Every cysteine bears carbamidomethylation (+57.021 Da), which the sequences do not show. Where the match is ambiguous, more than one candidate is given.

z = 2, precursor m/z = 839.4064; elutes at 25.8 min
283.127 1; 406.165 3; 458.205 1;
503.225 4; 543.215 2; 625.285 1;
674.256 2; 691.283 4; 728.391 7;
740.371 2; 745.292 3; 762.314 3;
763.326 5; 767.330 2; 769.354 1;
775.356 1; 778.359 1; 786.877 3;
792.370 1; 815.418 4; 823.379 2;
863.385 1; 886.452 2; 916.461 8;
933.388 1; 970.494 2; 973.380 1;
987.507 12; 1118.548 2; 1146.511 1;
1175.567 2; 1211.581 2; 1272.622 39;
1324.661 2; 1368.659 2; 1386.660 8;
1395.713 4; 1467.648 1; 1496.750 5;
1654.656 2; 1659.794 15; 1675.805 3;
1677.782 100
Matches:
1. AGYNPGMATSPVLDER - high, 90%
Theoretical neutral mass: 1676.7828 Da; Precursor mass error: +9.2 ppm; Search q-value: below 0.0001; Protein: Cell polarity protein (PDIGIT_LOCUS10827, A0A9W4XN58); Residues: 687-702; Measured neutral mass: 1676.798 Da; Order taken from the database: A1-G2, P11-V12, L13-R16
Ions assigned: 728.391 y(6), 815.418 y(7), 916.461 y(8), 987.507 y(9), 1118.548 y(10), 1175.567 y(11), 1272.622 y(12), 1386.660 y(13), 775.356 y(14)^2, 406.165 b(4), 503.225 b(5), 691.283 b(7), 762.314 b(8), 863.385 b(9), 1146.511 b(12), 970.494 y(9)-17, 1368.659 y(13)-18, 543.215 b(6)-17, 674.256 b(7)-17, 745.292 b(8)-17, 933.388 b(10)-17, 1677.782 prec, 458.205 int. PGMAT

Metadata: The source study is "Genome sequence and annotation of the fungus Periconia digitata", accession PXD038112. Sampled organism(s): Periconia digitata. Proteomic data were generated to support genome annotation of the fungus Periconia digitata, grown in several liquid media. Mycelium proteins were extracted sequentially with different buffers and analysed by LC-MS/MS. Experimental condition: strain: Y3 (CNCM I-4278); material: mycelium. The digest was prepared with trypsin. Spectra from timsTOF Pro.